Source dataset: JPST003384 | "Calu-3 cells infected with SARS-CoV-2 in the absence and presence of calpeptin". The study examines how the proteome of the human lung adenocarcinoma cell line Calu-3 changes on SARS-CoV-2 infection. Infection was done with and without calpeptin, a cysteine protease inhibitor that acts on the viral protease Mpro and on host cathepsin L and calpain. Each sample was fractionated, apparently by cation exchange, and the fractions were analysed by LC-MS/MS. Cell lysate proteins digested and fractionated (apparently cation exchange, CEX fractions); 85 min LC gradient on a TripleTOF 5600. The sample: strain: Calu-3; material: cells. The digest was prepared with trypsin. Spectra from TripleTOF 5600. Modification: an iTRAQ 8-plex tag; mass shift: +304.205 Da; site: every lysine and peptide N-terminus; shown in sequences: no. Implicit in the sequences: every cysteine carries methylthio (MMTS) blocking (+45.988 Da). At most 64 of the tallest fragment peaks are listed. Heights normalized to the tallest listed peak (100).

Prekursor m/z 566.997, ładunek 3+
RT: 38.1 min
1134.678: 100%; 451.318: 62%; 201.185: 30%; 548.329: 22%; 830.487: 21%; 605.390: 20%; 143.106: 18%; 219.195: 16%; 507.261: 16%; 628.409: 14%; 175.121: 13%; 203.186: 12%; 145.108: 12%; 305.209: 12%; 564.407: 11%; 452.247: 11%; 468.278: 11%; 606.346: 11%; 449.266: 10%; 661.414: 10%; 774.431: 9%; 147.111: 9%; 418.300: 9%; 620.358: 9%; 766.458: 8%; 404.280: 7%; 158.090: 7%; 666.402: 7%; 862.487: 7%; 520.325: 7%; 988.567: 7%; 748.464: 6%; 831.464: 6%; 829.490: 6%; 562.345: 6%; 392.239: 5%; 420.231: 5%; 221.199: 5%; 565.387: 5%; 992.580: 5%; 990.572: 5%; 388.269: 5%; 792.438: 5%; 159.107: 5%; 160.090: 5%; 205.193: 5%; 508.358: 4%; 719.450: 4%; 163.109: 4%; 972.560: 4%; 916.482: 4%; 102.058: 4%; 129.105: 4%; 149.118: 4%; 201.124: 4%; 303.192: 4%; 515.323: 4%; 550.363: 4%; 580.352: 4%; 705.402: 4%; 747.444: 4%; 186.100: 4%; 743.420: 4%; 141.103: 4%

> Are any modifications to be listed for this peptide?
No reportable modification.

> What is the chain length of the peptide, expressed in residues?
Length: 12 residues.

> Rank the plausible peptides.
SGVISGGASDLK, 0.99

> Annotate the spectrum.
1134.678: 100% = unknown; 451.318: 62% = y1; 201.185: 30% = unknown; 548.329: 22% = b3; 830.487: 21% = unknown; 605.390: 20% = unknown; 143.106: 18% = unknown; 219.195: 16% = unknown; 507.261: 16% = unknown; 628.409: 14% = unknown; 175.121: 13% = unknown; 203.186: 12% = unknown; 145.108: 12% = unknown; 305.209: 12% = tag ion; 564.407: 11% = y2; 452.247: 11% = unknown; 468.278: 11% = unknown; 606.346: 11% = unknown; 449.266: 10% = b2; 661.414: 10% = b4; 774.431: 9% = unknown; 147.111: 9% = unknown; 418.300: 9% = unknown; 620.358: 9% = unknown; 766.458: 8% = y4; 404.280: 7% = unknown; 158.090: 7% = unknown; 666.402: 7% = unknown; 862.487: 7% = b7; 520.325: 7% = unknown; 988.567: 7% = unknown; 748.464: 6% = b5; 831.464: 6% = unknown; 829.490: 6% = unknown; 562.345: 6% = unknown; 392.239: 5% = b1; 420.231: 5% = unknown; 221.199: 5% = unknown; 565.387: 5% = unknown; 992.580: 5% = unknown; 990.572: 5% = unknown; 388.269: 5% = unknown; 792.438: 5% = unknown; 159.107: 5% = unknown; 160.090: 5% = unknown; 205.193: 5% = unknown; 508.358: 4% = unknown; 719.450: 4% = unknown; 163.109: 4% = unknown; 972.560: 4% = unknown; 916.482: 4% = unknown; 102.058: 4% = unknown; 129.105: 4% = unknown; 149.118: 4% = unknown; 201.124: 4% = unknown; 303.192: 4% = unknown; 515.323: 4% = unknown; 550.363: 4% = unknown; 580.352: 4% = unknown; 705.402: 4% = unknown; 747.444: 4% = unknown; 186.100: 4% = unknown; 743.420: 4% = unknown; 141.103: 4% = unknown

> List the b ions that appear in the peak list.
b1, b2, b3, b4, b5 and b7.